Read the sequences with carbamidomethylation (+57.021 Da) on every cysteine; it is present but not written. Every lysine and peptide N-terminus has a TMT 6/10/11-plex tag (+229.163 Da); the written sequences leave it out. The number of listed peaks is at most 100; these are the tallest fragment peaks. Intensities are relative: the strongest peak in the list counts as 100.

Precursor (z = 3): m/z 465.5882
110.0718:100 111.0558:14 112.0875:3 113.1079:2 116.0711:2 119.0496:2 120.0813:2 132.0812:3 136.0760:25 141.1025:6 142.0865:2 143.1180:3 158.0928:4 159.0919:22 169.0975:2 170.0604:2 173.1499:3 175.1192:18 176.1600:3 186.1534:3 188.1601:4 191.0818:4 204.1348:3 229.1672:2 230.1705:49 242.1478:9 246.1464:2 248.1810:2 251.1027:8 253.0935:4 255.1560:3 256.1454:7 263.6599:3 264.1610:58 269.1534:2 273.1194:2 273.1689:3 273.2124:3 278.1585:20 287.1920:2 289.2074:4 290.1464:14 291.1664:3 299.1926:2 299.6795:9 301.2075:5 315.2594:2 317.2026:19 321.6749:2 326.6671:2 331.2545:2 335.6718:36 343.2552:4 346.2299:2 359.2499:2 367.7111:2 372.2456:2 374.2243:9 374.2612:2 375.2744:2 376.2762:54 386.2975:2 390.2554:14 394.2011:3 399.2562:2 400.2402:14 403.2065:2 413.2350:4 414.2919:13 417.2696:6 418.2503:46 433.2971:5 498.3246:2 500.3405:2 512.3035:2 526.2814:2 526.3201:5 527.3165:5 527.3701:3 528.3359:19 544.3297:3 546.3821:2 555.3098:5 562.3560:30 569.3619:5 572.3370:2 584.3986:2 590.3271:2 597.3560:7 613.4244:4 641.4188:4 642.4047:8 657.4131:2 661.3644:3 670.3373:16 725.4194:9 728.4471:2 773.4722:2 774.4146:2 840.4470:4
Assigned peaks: [(110.0718, "Imm-H"), (136.0760, "Imm-Y"), (159.0919, "Imm-W"), (230.1705, "tag ion"), (253.0935, "int HD"), (269.1534, "b3-18^2"), (273.1689, "y2-17^2"), (278.1585, "b3^2"), (289.2074, "a1"), (317.2026, "b1"), (326.6671, "b4-18^2"), (335.6718, "b4^2"), (359.2499, "y1-17"), (376.2762, "y1"), (390.2554, "a2"), (400.2402, "b2-18"), (418.2503, "b2"), (527.3165, "a3"), (555.3098, "b3"), (562.3560, "y2"), (670.3373, "b4"), (725.4194, "y3"), (840.4470, "y4")]
Proposed peptides:
1. STHDYWK [99%]
Mods: only the fixed ones; Chemical formula: C59[13C]8H97N13[15N]2O17; Precursor mass error: +2.3 ppm; Share of listed intensity explained: 57%; Backbone bonds with an ion: 6 of 6; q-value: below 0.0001; From protein: Inorganic pyrophosphatase (Ppa1, Q9D819); Protein positions: 222-228

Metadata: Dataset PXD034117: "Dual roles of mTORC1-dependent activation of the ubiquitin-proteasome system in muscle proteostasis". Material from Mus musculus was analysed. Recorded for this sample: material: skeletal muscle. The protease used was trypsin. The instrument in this experiment was Q Exactive HF.